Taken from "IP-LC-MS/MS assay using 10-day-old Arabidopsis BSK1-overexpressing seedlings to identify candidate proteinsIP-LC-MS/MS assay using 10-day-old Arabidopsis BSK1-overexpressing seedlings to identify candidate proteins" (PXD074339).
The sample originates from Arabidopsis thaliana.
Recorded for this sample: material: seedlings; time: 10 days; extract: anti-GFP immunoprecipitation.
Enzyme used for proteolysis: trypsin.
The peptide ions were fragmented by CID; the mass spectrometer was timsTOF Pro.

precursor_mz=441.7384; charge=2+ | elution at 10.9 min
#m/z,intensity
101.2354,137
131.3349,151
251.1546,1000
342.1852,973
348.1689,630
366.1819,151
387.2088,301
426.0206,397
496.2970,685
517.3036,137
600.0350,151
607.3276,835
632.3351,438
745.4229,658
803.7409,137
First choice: HIDIQEK
P(correct): 95%
Not ruled out: -
Molecular formula: C38H63N11O13
Calculated mass: 881.4607 Da
Precursor mass error: +1.8 ppm
Matched intensity: 57%
Bond coverage: 4 of 6
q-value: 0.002
Neutral mass: 881.462 Da
What each peak is:
m/z 251.15: b2
m/z 348.17: b3-18
m/z 366.18: b3
m/z 517.30: y4
m/z 607.33: b5
m/z 632.34: y5
m/z 745.42: y6